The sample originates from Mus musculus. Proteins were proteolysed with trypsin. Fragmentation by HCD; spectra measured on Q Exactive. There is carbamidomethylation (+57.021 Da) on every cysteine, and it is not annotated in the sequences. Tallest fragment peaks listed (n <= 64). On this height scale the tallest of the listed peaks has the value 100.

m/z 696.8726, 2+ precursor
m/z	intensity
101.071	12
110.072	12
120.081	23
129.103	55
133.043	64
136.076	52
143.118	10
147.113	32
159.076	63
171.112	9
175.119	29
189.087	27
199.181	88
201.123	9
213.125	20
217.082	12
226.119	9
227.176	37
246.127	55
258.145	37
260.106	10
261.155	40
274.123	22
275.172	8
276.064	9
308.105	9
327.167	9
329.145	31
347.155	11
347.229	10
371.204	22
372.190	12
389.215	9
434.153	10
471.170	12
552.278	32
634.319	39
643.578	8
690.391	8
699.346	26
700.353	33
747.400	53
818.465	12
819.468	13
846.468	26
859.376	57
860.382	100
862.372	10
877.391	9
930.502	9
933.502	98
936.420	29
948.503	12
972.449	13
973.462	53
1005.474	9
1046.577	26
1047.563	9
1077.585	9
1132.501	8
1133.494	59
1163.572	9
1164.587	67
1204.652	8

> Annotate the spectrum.
175.119	y1 +R
634.319	y6
747.400	y7 +I
1046.577	y10 +ISV
1204.652	y12 +GT
189.087	b2 +ST
347.155	b4 +GT
846.468	b9
933.502	b10 +S
329.145	b4-H2O
818.465	a9

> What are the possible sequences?
1. STGTISVISSGLDR (prob. 99%)
Looks chimeric with: TGVCICFYQNK/2 at m/z 695.32, with y1 147.113, b2 159.076, b3 258.145, y2 261.155, y3 389.215, y4 552.278, y5 699.346, y6 859.376